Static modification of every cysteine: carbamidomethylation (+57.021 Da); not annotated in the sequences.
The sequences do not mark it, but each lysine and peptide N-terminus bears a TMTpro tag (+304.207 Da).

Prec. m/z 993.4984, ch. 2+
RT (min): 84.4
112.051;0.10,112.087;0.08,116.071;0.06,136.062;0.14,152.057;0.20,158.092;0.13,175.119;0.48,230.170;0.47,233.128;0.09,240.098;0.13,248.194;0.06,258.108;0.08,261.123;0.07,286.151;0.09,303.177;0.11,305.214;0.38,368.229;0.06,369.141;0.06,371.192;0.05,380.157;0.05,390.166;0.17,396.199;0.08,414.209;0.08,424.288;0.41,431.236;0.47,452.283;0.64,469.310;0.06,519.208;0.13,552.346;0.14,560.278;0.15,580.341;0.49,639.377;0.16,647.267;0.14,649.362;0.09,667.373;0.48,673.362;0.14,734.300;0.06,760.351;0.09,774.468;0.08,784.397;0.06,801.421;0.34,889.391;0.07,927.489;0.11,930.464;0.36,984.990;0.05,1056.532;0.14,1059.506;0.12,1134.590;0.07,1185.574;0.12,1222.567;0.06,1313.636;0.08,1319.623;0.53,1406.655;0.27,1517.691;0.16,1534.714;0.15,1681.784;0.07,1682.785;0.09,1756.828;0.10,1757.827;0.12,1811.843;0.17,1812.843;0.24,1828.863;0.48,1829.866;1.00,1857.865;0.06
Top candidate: FQSPYEEQLEQQR
Reliability: 99%
Precursor mass error: +0.4 ppm | Matched intensity: 67% | Backbone bonds with an ion: 12 of 12 | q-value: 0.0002 | Source protein: Golgi integral membrane protein 4 (GOLIM4, O00461) | Taxon: Homo sapiens | Observed mass: 1984.982 Da | Order not fixed by the main ion series: none
Annotation: 112.087 (immonium R-NH3), 158.092 (y_1-NH3), 175.119 (y_1), 233.128 (internal-PY-CO), 240.098 (internal-EQ-H2O), 258.108 (internal-EQ), 261.123 (internal-PY), 286.151 (y_2-NH3), 303.177 (y_2), 305.214 (whole tag), 371.192 (internal-EQL), 390.166 (internal-PYE), 414.209 (y_3-NH3), 424.288 (a_1), 431.236 (y_3), 452.283 (b_1), 519.208 (internal-PYEE), 552.346 (a_2), 560.278 (y_4), 580.341 (b_2), 639.377 (a_3), 647.267 (internal-PYEEQ), 649.362 (b_3-H2O), 667.373 (b_3), 673.362 (y_5), 760.351 (internal-PYEEQL), 784.397 (y_6-NH3), 801.421 (y_6), 927.489 (b_5), 930.464 (y_7), 984.990 (parent-NH3++), 1056.532 (b_6), 1059.506 (y_8), 1185.574 (b_7), 1222.567 (y_9), 1313.636 (b_8), 1319.623 (y_10), 1406.655 (y_11), 1517.691 (y_12-NH3), 1534.714 (y_12)

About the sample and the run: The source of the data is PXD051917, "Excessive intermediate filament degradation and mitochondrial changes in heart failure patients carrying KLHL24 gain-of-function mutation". Sample organism: Homo sapiens. The study asks how a gain-of-function mutation in the ubiquitin ligase adaptor KLHL24 causes heart failure. It compares patient-derived induced pluripotent stem cell cardiomyocytes carrying the mutation with gene-repaired isogenic controls by TMT proteomics, and patient left ventricle tissue with control tissue by label-free proteomics. Digested with trypsin. Spectra were recorded on Orbitrap Exploris 480 using HCD fragmentation.